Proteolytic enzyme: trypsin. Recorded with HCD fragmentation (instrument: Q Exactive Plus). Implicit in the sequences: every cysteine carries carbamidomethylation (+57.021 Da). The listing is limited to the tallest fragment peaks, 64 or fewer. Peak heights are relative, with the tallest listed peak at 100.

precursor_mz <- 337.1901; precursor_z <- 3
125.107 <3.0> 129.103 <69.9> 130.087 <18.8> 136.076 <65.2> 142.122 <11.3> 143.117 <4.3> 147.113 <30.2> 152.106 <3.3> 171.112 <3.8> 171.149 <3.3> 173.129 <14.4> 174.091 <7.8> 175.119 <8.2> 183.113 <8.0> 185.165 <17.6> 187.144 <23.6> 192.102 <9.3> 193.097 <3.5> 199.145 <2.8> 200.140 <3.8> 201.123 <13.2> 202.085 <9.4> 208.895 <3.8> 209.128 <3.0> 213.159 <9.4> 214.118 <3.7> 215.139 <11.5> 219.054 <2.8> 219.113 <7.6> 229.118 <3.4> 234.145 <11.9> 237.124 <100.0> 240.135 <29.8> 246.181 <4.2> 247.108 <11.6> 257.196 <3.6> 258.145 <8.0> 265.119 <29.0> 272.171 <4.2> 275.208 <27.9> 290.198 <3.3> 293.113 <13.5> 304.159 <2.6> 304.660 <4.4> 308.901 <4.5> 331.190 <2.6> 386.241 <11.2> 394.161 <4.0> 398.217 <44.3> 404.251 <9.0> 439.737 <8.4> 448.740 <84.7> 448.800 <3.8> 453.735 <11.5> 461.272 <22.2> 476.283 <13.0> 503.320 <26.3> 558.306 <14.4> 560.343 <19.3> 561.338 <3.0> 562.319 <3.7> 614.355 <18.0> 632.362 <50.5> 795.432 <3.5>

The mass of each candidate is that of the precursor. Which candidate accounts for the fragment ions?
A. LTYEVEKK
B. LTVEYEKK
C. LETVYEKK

A. Matching b and y ions: 9 for A, 7 for B and 4 for C.

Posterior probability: 0.99
Annotated peaks:
* 129.103 = y1-H2O
* 130.087 = y1-NH3
* 136.076 = immonium Y
* 147.113 = y1
* 187.144 = a2
* 201.123 = internal-EV-CO
* 215.139 = b2
* 229.118 = internal-EV
* 237.124 = internal-TY-CO
* 240.135 = internal-EK-H2O
* 247.108 = internal-TY-H2O
* 257.196 = y2-H2O
* 258.145 = internal-EK
* 265.119 = internal-TY
* 275.208 = y2
* 293.113 = internal-YE
* 331.190 = precursor-H2O(3+)
* 386.241 = y3-H2O
* 394.161 = internal-TYE
* 398.217 = y6(2+)
* 404.251 = y3
* 439.737 = y7-H2O(2+)
* 448.740 = y7(2+)
* 503.320 = y4
* 614.355 = y5-H2O
* 632.362 = y5
* 795.432 = y6